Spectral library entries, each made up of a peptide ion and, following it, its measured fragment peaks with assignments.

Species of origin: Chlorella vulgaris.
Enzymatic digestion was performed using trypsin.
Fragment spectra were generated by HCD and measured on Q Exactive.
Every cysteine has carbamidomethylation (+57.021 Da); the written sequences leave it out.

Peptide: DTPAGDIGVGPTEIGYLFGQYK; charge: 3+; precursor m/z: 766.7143
101.072 17 imm(Q)
102.055 25 imm(E)
120.081 59 imm(F)
127.087 14 internal-GP-CO
129.102 32 y1-H2O
130.086 8 y1-NH3
136.076 93 imm(Y)
141.102 11 internal-PA-CO
143.118 18 internal-IG-CO
144.065 26
147.113 29 y1
155.082 18 internal-GP
169.098 22 internal-PA
171.114 14 internal-IG
175.119 14
181.097 17
183.150 16
184.073 46
189.086 33 a2
201.124 8
212.103 13
213.087 21
217.082 15 b2
226.119 17 internal-PAG
238.119 28 internal-GPT-H2O
244.166 16
251.068 36
256.130 15 internal-GPT
270.109 8
296.125 12 b3-H2O
310.139 12
310.177 28 y2
333.156 13 internal-FGQ
334.176 19 internal-IGY
341.145 69 internal-PAGD
367.160 25 b4-H2O
385.173 13 b4
454.229 14 internal-PAGDI
488.739 15
495.257 50 y4
511.251 17 internal-PAGDIG
527.230 13
546.241 12
587.275 17
596.286 27
604.283 42
610.318 32
628.281 14
642.325 61 y5
667.328 16
676.303 14
677.312 18
685.308 68
755.412 35 y6
757.332 13
757.826 19
758.337 19
808.377 16 b9-H2O
826.393 18 b9
847.425 7
918.463 25 y7
975.490 100 y8
994.480 17
1088.582 28 y9
Certainty: secure, 99%

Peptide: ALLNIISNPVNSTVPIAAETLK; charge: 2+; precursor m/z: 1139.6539
120.081 13
126.055 7
129.102 5 y1-H2O
130.086 5 y1-NH3
136.076 6
138.055 16
147.113 7 y1
157.133 16 a2
168.066 5
169.097 4
175.119 5
184.074 6
185.128 23 b2
187.071 7
199.181 5
200.139 15 internal-LN-CO
201.124 7 internal-IS
204.086 14
211.144 7 internal-PI
228.134 33 internal-LN
251.068 12
253.190 6
254.149 6
258.109 5
282.181 5 internal-PIA
298.212 13 b3
299.171 12
311.172 12 internal-NPV
325.187 6
341.218 32 internal-LLN
345.179 5
353.220 5 internal-PIAA
361.243 6 y3
367.234 7
395.229 7 b4-NH3
410.236 5
412.257 47 b4
454.301 6 internal-LLNI
480.316 17
482.260 7 internal-PIAAE
497.342 21 a5
508.311 16 b5-NH3
525.340 45 b5
561.331 10 y5
580.308 15
583.310 7 internal-PIAAET
621.394 6 b6-NH3
625.289 6
632.360 24 y6
708.412 5
726.394 5
842.497 100 y8
941.558 7 y9
977.441 5
1042.614 6 y10
1128.501 5
1129.628 19 y11
1243.676 17 y12
1422.763 5 y14-NH3
1439.816 69 y14
1441.786 17
1553.823 14 y15
1640.881 27 y16
1753.942 16 y17
Certainty: secure, 99%